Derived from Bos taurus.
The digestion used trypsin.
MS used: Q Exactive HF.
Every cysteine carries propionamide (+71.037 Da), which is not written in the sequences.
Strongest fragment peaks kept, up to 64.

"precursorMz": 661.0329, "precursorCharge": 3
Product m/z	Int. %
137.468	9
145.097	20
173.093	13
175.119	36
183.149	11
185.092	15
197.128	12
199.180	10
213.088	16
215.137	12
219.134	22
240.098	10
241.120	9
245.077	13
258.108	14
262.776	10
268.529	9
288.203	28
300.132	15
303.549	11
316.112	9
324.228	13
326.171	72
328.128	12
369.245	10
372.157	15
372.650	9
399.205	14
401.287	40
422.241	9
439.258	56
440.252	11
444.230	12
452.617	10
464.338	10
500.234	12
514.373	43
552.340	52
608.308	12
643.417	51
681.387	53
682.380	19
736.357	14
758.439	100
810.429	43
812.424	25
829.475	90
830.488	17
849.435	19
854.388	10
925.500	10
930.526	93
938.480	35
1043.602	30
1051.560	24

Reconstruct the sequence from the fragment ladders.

The 3+ precursor at m/z 661.0329 corresponds to a neutral mass of 1980.077 Da.

The y ladder begins at 19.018 (water plus a proton) and is read from the C-terminus:
y1 175.119: +156.101 = R
y2 288.203: +113.084 = L/I
y3 401.287: +113.084 = L/I
y4 514.373: +113.086 = L/I
y5 643.417: +129.044 = E
y6 758.439: +115.022 = D
y7 829.475: +71.036 = A
y8 930.526: +101.051 = T
y9 1043.602: +113.076 = L/I
MH+ - last y ion: 937.48 = residues not identified by this step

b series, N-terminal residue first, counted from a proton (1.007):
b2 213.088: +212.081 = a gap (could be D + P, in either order)
b3 326.171: +113.083 = L/I
b4 439.258: +113.087 = L/I
b5 552.340: +113.082 = L/I
b6 681.387: +129.047 = E
b7 810.429: +129.042 = E
b8 938.480: +128.051 = Q
b9 1051.560: +113.080 = L/I

Together the steps give [gap 212.081]LLLEEQLTADELLLR, with each open stretch written as its mass. L stands for leucine or isoleucine, which have the same mass.

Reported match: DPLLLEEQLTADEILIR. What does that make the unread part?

The gap of 212.081 is DP, calculated 212.080.
Peptide mass: 1980.078 Da (calculated).

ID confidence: firm
Labelled peaks: int. TA-CO 145.097, int. TA 173.093, y1 175.119, a2 185.092, int. LT-H2O 197.128, b2 213.088, int. LT 215.137, int. EQ-H2O 240.098, int. DE 245.077, int. EQ 258.108, y2 288.203, int. ADE 316.112, int. PLL 324.228, b3 326.171, y3 401.287, b4 439.258, int. LEEQ 500.234, y4 514.373, b5 552.340, y5 643.417, b6 681.387, y6 758.439, b7 810.429, y7 829.475, y8 930.526, b8 938.480, y9 1043.602, b9 1051.560